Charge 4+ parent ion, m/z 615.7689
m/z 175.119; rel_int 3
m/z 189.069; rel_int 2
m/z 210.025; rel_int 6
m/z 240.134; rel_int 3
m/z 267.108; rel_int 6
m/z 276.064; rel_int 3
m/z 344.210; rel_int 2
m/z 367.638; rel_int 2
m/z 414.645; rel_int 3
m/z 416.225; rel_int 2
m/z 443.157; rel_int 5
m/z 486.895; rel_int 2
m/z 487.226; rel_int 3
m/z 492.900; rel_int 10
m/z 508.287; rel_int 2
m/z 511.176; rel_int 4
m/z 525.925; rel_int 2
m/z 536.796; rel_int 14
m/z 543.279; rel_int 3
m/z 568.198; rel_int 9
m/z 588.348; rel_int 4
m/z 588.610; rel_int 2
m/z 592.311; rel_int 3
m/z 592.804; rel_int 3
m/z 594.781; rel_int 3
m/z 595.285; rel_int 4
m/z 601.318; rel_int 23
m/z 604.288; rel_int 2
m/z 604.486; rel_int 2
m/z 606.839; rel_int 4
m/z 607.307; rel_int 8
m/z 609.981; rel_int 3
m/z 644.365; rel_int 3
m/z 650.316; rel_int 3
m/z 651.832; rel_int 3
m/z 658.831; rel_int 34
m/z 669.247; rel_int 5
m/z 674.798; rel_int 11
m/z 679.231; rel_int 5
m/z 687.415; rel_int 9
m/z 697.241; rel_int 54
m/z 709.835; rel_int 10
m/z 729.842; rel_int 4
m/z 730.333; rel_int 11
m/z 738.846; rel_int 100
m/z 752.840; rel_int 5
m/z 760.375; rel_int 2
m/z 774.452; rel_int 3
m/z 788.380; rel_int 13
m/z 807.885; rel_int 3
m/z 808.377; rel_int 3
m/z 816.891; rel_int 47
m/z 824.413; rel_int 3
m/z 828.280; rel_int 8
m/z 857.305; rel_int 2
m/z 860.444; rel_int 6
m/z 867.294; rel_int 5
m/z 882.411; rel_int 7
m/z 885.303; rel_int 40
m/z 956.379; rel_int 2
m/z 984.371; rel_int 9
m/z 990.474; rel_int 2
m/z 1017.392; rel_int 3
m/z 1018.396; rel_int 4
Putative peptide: HEEDGEMGVC[+57.0215]DEGGRDVTSRPK (very high, 99%)
Molecular formula: C96H154N32O40S2; Precursor error: +1.0 ppm; Intensity explained: 81%; Protein: G patch domain-containing protein 4 (Gpatch4, Q3TFK5); Protein positions: 292-313; Protein's organism: Mus musculus; Order taken from the database: H1-E2, E3-D4, G14-D16, T18-K22
Fragment annotation:
588.348: y5
687.415: y6 +V
344.210: y6^2
508.287: y9^2 +GRD
536.796: y10^2 +G
601.318: y11^2 +E
658.831: y12^2 +D
738.846: y13^2 +C[+57.0215]
492.900: y13^3
788.380: y14^2 +V
525.925: y14^3
816.891: y15^2 +G
882.411: y16^2 +M
588.610: y16^3
267.108: b2 +HE
511.176: b4 +ED
568.198: b5 +G
697.241: b6 +E
828.280: b7 +M
414.645: b7^2
885.303: b8 +G
443.157: b8^2
984.371: b9 +V
592.311: y11-18^2
592.804: y11-17^2
650.316: y12-17^2
729.842: y13-18^2
730.333: y13-17^2
807.885: y15-18^2
808.377: y15-17^2
679.231: b6-18
867.294: b8-18
669.247: a6
857.305: a8
956.379: a9
189.069: int. MG
276.064: int. C[+57.0215]D

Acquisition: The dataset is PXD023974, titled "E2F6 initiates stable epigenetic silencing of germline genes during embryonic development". Sample source (organism): Mus musculus. Recorded for this sample: strain: E14TG2a embryonic stem cells; material: nuclear extract; genotype: 3xHA-E2F6 expressing; treatment: anti-HA immunoprecipitation. MS used: Q Exactive Plus.